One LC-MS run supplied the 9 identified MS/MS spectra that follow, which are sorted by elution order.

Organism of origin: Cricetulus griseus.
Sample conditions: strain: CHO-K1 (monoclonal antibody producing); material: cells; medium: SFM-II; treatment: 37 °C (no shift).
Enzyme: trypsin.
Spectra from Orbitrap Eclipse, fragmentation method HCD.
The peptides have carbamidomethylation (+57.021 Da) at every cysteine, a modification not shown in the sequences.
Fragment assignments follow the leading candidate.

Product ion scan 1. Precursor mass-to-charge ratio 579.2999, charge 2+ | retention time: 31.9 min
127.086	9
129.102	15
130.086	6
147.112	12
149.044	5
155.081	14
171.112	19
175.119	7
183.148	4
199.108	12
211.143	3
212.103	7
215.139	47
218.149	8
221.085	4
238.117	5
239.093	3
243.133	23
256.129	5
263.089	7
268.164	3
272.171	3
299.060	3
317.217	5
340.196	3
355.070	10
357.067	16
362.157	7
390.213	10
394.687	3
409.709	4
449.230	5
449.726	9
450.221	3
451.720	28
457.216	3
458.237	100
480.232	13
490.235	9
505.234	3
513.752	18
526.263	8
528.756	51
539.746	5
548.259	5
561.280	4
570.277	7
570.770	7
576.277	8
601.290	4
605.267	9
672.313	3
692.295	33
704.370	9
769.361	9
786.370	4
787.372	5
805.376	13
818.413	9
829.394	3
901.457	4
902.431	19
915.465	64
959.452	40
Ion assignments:
y1+ 147.112
y3+ 390.213
y4+ 505.234
y5+ 576.277
y6+ 704.370
y7+ 818.413
y7++ 409.709
y8+ 915.465
y8++ 458.237
b2+ 243.133
y1-H2O+ 129.102
y1-NH3+ 130.086
y8-H2O++ 449.230
y8-NH3++ 449.726
y9-H2O++ 513.752
a2+ 215.139
internal PN 212.103
internal PNK 340.196
internal PNKAD 526.263
Rank 1: LEPNKADGWK
Confidence: 99%
Bond coverage: 7 of 9
Neutral mass: 1156.585 Da
Apparently also in the isolation window: TPGPLSDNNSR (2+, m/z 579.28): y1+ 175.119, b2+ 199.108, b3+ 256.129, y4+ 490.235, y6+ 692.295, y7+ 805.376, y8+ 902.431, y9+ 959.452

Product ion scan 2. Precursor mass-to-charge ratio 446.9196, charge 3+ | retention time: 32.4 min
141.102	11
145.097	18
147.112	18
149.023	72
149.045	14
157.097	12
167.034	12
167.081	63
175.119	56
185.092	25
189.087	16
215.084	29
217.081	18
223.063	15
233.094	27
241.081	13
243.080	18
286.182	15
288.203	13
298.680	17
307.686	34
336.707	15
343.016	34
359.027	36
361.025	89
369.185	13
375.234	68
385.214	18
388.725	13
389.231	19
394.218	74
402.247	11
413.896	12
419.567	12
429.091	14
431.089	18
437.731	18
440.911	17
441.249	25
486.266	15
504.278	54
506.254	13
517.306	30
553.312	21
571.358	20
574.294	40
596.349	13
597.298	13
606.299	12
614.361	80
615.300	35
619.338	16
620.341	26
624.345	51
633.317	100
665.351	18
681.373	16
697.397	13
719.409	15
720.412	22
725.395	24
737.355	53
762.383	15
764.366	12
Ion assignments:
y1+ 175.119
y5+ 517.306
y6+ 614.361
y6++ 307.686
y12++ 620.341
y12+++ 413.896
b5+ 553.312
b6+ 624.345
b7+ 725.395
y6-H2O+ 596.349
y6-H2O++ 298.680
y7-H2O+ 697.397
y8-NH3++ 385.214
p-H2O+++ 440.911
p-NH3+++ 441.249
Rank 1: VRPEAATPATAVR
Confidence: 98%
Bond coverage: 6 of 12
Neutral mass: 1337.737 Da

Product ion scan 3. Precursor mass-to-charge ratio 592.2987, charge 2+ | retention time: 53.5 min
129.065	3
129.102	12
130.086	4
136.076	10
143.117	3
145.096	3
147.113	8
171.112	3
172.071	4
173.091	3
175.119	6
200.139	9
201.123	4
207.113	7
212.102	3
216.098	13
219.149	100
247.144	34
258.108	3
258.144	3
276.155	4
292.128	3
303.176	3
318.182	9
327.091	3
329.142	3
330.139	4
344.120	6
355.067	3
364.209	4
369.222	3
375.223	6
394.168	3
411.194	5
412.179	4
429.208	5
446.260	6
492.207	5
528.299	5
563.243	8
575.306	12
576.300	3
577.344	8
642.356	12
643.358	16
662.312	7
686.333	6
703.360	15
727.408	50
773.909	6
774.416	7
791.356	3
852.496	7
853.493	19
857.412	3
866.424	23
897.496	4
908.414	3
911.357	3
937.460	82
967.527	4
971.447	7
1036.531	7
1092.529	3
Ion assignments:
y1+ 147.113
y2+ 276.155
y3+ 375.223
y4+ 446.260
y5+ 575.306
y6+ 703.360
y7+ 866.424
y8+ 937.460
y9+ 1036.531
b2+ 247.144
b3+ 318.182
y1-H2O+ 129.102
y1-NH3+ 130.086
y2-H2O+ 258.144
y6-NH3+ 686.333
a2+ 219.149
internal VA-CO 143.117
internal VA 171.112
internal QE 258.108
internal YQ 292.128
internal AYQE 492.207
Y immonium 136.076
Rank 1: FVAYQEAVEK
Confidence: 99%
Bond coverage: 9 of 9
Neutral mass: 1182.583 Da

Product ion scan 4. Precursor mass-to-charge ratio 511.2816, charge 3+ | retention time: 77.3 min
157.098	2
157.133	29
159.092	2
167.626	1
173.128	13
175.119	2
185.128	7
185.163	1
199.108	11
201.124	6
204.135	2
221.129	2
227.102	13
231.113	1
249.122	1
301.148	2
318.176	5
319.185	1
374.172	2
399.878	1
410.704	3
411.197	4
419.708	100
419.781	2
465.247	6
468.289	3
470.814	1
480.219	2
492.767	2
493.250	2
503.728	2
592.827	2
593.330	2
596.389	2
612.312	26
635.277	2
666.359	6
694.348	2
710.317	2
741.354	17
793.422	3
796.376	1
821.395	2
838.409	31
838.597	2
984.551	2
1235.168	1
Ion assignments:
y1+ 175.119
y4+ 468.289
y5+ 596.389
y8++ 492.767
y10++ 592.827
y11++ 666.359
b2+ 201.124
a2+ 173.128
y10++ 13C 593.330
Rank 1: SIFTVCLDKPVPR
Confidence: 90%
Bond coverage: 6 of 12
Neutral mass: 1530.823 Da
Apparently also in the isolation window: ALPEFFNGK (2+, m/z 511.77): b2+ 185.128, y2+ 204.135, y3+ 318.176, y4+ 465.247, y5+ 612.312, y6+ 741.354, y7+ 838.409

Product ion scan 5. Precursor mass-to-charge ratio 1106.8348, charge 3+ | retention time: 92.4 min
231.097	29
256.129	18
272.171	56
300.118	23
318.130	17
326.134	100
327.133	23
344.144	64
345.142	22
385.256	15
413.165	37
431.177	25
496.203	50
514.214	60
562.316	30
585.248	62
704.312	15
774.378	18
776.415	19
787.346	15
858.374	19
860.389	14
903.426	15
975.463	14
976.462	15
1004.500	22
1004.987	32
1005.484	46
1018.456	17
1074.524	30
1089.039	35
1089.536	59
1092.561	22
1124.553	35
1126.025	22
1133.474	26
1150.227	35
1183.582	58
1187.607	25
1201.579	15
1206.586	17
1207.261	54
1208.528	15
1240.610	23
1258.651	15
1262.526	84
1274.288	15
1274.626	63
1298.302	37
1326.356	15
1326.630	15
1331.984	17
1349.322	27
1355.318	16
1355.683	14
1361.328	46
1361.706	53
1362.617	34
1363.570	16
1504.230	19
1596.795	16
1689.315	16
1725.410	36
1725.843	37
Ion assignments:
y2+ 272.171
y3+ 385.256
y6+ 774.378
y7+ 903.426
y8+ 1018.456
y9+ 1133.474
y10+ 1262.526
b9+ 975.463
b10+ 1074.524
b11+ 1187.607
b12+ 1258.651
b13-NH3+ 1355.683
b16-H2O+ 1596.795
b9+ 13C 976.462
Rank 1: LKTASETEDVIANANGDDLVEDDEMEEIPR
Confidence: 90%
Bond coverage: 11 of 29
Neutral mass: 3317.483 Da

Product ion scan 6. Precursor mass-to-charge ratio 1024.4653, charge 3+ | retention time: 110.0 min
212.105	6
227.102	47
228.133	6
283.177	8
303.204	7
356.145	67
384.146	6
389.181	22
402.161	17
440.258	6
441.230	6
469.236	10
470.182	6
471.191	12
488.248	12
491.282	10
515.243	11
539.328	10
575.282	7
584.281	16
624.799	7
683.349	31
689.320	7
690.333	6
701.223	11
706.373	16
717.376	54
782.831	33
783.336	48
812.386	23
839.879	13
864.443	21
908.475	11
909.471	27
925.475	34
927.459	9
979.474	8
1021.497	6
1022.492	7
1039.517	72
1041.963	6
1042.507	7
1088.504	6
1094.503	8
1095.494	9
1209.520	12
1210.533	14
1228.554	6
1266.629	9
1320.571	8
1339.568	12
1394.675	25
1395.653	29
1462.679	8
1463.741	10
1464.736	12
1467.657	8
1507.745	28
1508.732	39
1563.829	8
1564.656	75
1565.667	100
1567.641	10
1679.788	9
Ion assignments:
y3+ 303.204
y5+ 491.282
y7+ 717.376
y8+ 864.443
y9+ 979.474
y10+ 1094.503
y11+ 1209.520
y14+ 1564.656
y14++ 782.831
y26++ 1467.657
b4+ 471.191
b5+ 584.281
b6+ 683.349
b7+ 812.386
b8+ 925.475
b9+ 1039.517
b12+ 1394.675
b13+ 1507.745
y12-H2O+ 1320.571
b4-H2O++ 227.102
b9-H2O+ 1021.497
b9-NH3+ 1022.492
b11-NH3++ 624.799
b12-NH3++ 689.320
b19-H2O++ 1095.494
internal LN 228.133
internal PEE 356.145
internal PEEDDD 701.223
y14++ 13C 783.336
y11+ 13C 1210.533
y14+ 13C 1565.667
Rank 1: HGFELVELNPEELPEEDDDFPESTGVK
Confidence: 99%
Bond coverage: 16 of 26
Neutral mass: 3070.374 Da

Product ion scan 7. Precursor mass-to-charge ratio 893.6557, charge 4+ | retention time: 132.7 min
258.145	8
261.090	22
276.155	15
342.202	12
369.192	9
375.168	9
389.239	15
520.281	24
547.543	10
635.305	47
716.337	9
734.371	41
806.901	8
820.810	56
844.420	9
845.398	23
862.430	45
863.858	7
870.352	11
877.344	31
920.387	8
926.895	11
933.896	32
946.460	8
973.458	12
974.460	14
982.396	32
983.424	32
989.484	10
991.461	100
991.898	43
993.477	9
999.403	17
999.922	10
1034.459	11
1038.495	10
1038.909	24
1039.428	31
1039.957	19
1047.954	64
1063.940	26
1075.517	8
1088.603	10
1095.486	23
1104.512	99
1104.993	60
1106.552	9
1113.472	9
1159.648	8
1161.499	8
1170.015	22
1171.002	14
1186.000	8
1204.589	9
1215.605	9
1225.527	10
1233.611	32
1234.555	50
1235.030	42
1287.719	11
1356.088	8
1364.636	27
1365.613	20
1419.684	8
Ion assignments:
y2+ 276.155
y3+ 389.239
y4+ 520.281
y5+ 635.305
y6+ 734.371
y7+ 862.430
y8+ 991.461
y10+ 1233.611
y11+ 1364.636
b3+ 342.202
b16++ 933.896
b18++ 1047.954
b19++ 1104.512
b20++ 1170.015
b21++ 1234.555
y2-H2O+ 258.145
y7-H2O+ 844.420
y7-NH3+ 845.398
y8-H2O+ 973.458
y8-NH3+ 974.460
y10-H2O+ 1215.605
b17-H2O++ 982.396
b18-NH3++ 1039.428
b19-H2O++ 1095.486
b20-NH3++ 1161.499
b21-H2O++ 1225.527
internal ME 261.090
internal PYN 375.168
Rank 1: EIVPYNMAHNAEHEACDLLMEIEQVDMLEK
Confidence: 90%
Bond coverage: 13 of 29
Neutral mass: 3570.594 Da

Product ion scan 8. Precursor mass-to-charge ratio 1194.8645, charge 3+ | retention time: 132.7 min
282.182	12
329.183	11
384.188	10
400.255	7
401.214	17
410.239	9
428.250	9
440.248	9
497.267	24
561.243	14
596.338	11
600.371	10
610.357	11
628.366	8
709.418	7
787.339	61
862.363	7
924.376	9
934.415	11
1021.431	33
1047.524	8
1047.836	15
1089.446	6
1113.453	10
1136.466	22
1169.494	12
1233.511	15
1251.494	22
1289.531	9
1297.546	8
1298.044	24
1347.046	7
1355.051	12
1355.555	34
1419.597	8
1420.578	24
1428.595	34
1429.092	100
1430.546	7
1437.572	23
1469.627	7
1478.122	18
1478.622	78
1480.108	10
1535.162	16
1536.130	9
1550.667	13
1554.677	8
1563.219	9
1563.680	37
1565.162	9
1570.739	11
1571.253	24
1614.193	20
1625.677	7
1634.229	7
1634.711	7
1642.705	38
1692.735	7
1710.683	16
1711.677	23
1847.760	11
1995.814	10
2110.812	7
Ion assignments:
y3+ 401.214
y4+ 561.243
y6+ 787.339
y7+ 934.415
y8+ 1021.431
y9+ 1136.466
y10+ 1251.494
y11+ 1437.572
y12+ 1550.667
y13+ 1710.683
y14+ 1847.760
y14++ 924.376
y20++ 1297.546
y21++ 1355.051
y22++ 1428.595
y23++ 1478.122
b7+ 628.366
y3-NH3+ 384.188
y22-H2O++ 1419.597
y25-NH3++ 1554.677
b3-H2O+ 282.182
b5-H2O+ 440.248
b6-H2O+ 497.267
b7-H2O+ 610.357
b8-H2O+ 709.418
a7+ 600.371
internal GTGL 329.183
y20++ 13C 1298.044
y21++ 13C 1355.555
y22++ 13C 1429.092
y13+ 13C 1711.677
Rank 1: LSVGTGLVFDEQLNDFHCLWDDSFPECPER
Confidence: 99%
Bond coverage: 15 of 29
Neutral mass: 3581.572 Da

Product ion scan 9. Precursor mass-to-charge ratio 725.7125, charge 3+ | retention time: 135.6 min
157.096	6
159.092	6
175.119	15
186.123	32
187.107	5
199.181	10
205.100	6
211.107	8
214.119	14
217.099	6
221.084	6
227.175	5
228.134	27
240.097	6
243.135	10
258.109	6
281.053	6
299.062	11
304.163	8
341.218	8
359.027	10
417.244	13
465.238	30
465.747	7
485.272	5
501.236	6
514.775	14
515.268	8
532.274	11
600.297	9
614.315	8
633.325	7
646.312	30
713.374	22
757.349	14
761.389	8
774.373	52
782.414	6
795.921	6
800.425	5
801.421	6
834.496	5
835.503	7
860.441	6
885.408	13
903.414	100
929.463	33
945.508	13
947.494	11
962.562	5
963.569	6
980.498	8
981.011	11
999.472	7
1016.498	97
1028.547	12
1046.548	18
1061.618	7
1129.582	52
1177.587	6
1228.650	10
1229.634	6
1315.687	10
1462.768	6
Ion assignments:
y1+ 175.119
y2+ 304.163
y3+ 417.244
y4+ 532.274
y5+ 646.312
y6+ 774.373
y7+ 903.414
y8+ 1016.498
y9+ 1129.582
y10+ 1228.650
y11+ 1315.687
y12+ 1462.768
b2+ 228.134
b5+ 485.272
b6+ 600.297
b7+ 713.374
b8+ 860.441
b9+ 947.494
b10+ 1046.548
y6-NH3+ 757.349
y7-H2O+ 885.408
y8-NH3+ 999.472
b2-NH3+ 211.107
b9-H2O+ 929.463
b10-H2O+ 1028.547
internal SV 187.107
internal LL-CO 199.181
internal LL 227.175
internal EQ-H2O 240.097
internal LE 243.135
internal EQ 258.109
Rank 1: VQSGLDLFSVLLEQNDLER
Confidence: 99%
Bond coverage: 15 of 18
Neutral mass: 2174.116 Da